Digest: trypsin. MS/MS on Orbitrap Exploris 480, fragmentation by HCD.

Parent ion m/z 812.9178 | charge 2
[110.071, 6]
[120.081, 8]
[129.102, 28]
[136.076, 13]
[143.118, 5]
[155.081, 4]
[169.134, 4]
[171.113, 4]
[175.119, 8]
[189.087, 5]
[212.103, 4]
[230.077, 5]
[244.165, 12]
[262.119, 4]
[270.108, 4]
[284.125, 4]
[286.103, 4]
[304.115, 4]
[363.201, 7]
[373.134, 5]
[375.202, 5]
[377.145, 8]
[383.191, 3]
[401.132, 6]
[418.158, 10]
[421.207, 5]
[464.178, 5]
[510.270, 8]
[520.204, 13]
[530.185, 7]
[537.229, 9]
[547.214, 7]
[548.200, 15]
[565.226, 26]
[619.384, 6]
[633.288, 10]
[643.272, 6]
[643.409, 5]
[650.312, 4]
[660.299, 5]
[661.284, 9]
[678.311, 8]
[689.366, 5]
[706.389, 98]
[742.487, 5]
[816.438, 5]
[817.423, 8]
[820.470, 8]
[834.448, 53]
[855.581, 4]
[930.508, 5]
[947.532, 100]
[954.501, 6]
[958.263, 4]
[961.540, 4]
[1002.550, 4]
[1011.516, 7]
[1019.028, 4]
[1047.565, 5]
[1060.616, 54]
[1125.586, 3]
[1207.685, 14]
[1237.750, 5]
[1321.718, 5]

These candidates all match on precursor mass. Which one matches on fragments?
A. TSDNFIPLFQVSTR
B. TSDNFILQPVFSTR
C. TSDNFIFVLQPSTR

Candidate B: TSDNFILQPVFSTR. Ion types: b and y; matched: 11 for A, 14 for B and 11 for C.

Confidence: 0.99
What each peak is: 120.081 imm F, 175.119 y1+, 189.087 b2+, 230.077 internal-DN, 262.119 internal-NF, 286.103 b3-H2O+, 304.115 b3+, 363.201 y3+, 375.202 internal-NFI, 377.145 internal-DNF, 401.132 b4-NH3+, 418.158 b4+, 464.178 internal-SDNF, 510.270 y4+, 537.229 a5+, 547.214 b5-H2O+, 548.200 b5-NH3+, 565.226 b5+, 650.312 a6+, 660.299 b6-H2O+, 661.284 b6-NH3+, 678.311 b6+, 689.366 y6-NH3+, 706.389 y6+, 816.438 y7-H2O+, 817.423 y7-NH3+, 834.448 y7+, 930.508 y8-NH3+, 947.532 y8+, 1060.616 y9+, 1207.685 y10+, 1321.718 y11+